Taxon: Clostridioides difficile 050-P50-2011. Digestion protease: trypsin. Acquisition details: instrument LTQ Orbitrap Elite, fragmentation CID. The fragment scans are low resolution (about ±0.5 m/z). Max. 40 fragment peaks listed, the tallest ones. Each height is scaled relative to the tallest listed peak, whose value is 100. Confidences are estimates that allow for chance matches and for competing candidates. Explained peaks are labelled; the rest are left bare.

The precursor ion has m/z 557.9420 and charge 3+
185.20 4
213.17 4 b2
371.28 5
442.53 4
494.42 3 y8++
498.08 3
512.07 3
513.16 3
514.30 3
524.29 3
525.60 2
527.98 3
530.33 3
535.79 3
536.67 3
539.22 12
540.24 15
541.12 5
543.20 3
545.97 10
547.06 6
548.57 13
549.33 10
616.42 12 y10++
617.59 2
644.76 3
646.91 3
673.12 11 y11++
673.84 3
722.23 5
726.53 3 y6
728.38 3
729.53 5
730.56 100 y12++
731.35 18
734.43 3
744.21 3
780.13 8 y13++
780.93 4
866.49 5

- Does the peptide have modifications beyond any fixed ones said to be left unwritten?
  Yes. What should be reported: oxidation on M10.

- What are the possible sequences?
  IVDLDEFNPM(ox)LGHR [98%]

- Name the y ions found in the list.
  y6, y8, y10, y11, y12 and y13.